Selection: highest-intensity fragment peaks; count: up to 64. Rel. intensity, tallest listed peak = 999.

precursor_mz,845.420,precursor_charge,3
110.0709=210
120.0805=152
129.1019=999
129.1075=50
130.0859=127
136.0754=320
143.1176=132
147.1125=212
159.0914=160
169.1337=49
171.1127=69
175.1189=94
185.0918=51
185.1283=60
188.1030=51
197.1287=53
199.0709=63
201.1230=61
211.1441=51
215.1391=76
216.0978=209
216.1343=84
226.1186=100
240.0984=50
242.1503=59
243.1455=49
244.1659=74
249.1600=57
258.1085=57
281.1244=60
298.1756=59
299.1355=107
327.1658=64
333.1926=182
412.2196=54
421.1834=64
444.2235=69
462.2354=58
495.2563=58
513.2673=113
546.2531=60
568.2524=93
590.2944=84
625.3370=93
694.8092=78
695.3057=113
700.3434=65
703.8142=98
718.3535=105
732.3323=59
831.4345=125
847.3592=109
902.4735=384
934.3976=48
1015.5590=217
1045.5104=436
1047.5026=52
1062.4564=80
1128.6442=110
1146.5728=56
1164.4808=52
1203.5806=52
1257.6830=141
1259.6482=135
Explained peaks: 147.1125 is y1, 333.1926 is y2, 462.2354 is y3, 590.2944 is y4, 718.3535 is y5, 831.4345 is y6, 902.4735 is y7, 1015.5590 is y8, 1128.6442 is y9, 1257.6830 is y10, 1146.5728 is y19 2+, 1203.5806 is y20 2+, 243.1455 is b2, 546.2531 is b5, 732.3323 is b6, 847.3592 is b7, 934.3976 is b8, 1062.4564 is b9, 703.8142 is b12 2+, 129.1019 is y1-H2O, 130.0859 is y1-NH3, 444.2235 is y3-H2O, 700.3434 is y5-H2O, 226.1186 is b2-NH3, 327.1658 is b3-NH3, 694.8092 is b12-H2O 2+, 695.3057 is b12-NH3 2+, 185.1283 is int(IA), 188.1030 is int(NT-CO), 216.0978 is int(NT), 216.1343 is int(SK), 240.0984 is int(QE-H2O), 242.1503 is int(LQ), 258.1085 is int(QE), 159.0914 is immonium W
Peptide: KNTSDWDSQSKEIIALQQEWK (confident)
Molecular formula: C111H172N30O38; Share of listed intensity explained: 61%; Cleavages seen: 17 of 20; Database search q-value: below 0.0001; Order taken from the database: T3-D5, S10-K11

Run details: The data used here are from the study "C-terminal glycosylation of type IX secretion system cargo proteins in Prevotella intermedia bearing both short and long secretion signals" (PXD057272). Taxonomy: Prevotella intermedia ATCC 25611 = DSM 20706. The sample: strain: ATCC 25611; medium: brain-heart infusion and tryptic soy broth with hemin, vitamin K and cysteine; time: 24 h growth. Proteolysis: trypsin. These spectra were measured on Orbitrap Fusion Lumos.